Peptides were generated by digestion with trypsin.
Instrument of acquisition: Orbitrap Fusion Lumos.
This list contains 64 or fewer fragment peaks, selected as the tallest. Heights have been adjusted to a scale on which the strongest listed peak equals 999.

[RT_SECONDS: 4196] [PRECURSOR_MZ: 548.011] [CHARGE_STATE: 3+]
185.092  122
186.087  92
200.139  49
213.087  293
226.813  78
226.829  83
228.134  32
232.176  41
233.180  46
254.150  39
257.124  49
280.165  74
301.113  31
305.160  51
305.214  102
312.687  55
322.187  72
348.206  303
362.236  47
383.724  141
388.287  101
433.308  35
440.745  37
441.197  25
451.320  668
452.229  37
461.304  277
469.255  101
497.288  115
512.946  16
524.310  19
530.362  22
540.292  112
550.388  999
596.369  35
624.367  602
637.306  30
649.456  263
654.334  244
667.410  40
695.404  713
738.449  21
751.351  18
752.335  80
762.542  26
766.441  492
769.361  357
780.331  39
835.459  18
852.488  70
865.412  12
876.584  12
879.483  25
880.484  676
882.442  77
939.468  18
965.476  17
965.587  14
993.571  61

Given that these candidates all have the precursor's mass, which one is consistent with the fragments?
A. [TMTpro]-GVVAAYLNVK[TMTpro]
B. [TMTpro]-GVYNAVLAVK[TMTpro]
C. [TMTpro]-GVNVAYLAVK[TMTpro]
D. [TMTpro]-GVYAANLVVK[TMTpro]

Answer: D
Totals of matched b and y ions: 4 for A, 5 for B, 4 for C and 12 for D.

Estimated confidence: 0.99
Interpreted peaks:
- 451.320: y1
- 550.388: y2
- 649.456: y3
- 762.542: y4
- 876.584: y5
- 362.236: b1
- 461.304: b2
- 624.367: b3
- 695.404: b4
- 766.441: b5
- 880.484: b6
- 993.571: b7
- 433.308: a2
- 596.369: a3
- 667.410: a4
- 738.449: a5
- 852.488: a6
- 186.087: int AN
- 200.139: int NL-CO
- 228.134: int NL
- 257.124: int AAN
- 305.214: tag ion